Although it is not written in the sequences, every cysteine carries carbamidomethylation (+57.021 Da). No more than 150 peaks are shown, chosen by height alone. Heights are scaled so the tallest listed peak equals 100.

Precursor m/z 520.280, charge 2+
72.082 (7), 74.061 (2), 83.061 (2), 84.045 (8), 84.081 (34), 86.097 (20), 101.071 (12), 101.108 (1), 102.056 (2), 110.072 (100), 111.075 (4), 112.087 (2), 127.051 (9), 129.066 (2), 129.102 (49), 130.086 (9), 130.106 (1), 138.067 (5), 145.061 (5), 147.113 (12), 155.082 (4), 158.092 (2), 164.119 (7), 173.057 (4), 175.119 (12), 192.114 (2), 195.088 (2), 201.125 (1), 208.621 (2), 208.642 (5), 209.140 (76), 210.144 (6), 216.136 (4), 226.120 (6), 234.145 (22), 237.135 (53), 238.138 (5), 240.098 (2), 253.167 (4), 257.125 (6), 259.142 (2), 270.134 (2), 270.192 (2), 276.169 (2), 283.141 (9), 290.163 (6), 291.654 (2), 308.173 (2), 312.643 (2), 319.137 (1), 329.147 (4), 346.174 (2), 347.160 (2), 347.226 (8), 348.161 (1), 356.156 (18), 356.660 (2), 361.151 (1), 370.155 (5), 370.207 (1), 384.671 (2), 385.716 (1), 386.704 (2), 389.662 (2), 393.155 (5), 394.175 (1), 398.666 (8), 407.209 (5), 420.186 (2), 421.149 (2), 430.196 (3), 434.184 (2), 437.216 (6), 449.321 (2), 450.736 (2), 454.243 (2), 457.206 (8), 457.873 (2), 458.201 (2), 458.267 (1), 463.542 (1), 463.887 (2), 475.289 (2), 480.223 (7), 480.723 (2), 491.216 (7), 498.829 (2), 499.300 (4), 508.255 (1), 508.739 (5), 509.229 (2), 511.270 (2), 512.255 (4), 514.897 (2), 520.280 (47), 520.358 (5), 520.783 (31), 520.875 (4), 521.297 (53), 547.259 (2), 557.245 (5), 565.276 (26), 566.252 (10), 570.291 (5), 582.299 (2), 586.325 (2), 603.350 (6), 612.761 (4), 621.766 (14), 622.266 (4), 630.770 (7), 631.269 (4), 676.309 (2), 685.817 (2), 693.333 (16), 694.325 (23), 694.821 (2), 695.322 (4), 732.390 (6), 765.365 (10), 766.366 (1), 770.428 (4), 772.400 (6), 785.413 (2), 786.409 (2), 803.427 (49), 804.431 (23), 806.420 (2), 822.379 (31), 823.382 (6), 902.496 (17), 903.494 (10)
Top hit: HVAEQQLSK (high)
Monoisotopic mass: 1038.5458 Da | Intensity explained: 63% | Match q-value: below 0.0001
Explained peaks: 110.072 [H immonium], 209.140 [a2], 237.135 [b2], 129.102 [y1-H2O], 803.427 [y7], 520.280 [parent++], 84.081 [K-NH3 immonium], 520.783 [parent++ M+1], 565.276 [b5], 804.431 [y7 M+1], 234.145 [y2], 86.097 [L/I immonium], 902.496 [y8], 693.333 [b6], 101.071 [Q immonium], 147.113 [y1], 903.494 [y8 M+1], 283.141 [b5++], 130.086 [y1-NH3], 84.045 [E-H2O immonium], 457.206 [internal AEQQ], 347.226 [y3], 72.082 [V immonium], 603.350 [y5], 210.144 [a2 M+1], 257.125 [internal QQ], 290.163 [b3-H2O], 732.390 [y6], 437.216 [b4], 238.138 [b2 M+1], 216.136 [y2-H2O], 329.147 [internal AEQ], 111.075 [H immonium M+1], 308.173 [b3], 586.325 [y5-NH3], 676.309 [b6-NH3], 102.056 [E immonium], 475.289 [y4], 806.420 [b7], 785.413 [y7-H2O], 547.259 [b5-H2O], 101.108 [K immonium], 370.207 [internal QQL], 201.125 [internal LS], 130.106 [y1-H2O M+1]

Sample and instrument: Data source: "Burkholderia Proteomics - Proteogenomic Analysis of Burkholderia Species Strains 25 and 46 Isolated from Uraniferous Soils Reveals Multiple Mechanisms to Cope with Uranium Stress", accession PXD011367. organism=Burkholderia sp. H5.7(2011). Sample conditions: strain: SRS-46; genome: SAMN08567954; material: cells; treatment: untreated (no uranium); dose: 0 µM uranium; time: 1 day; medium: 4 M medium with 0.04% yeast extract. Peptides were generated by digestion with trypsin. The measurements were made on Q Exactive.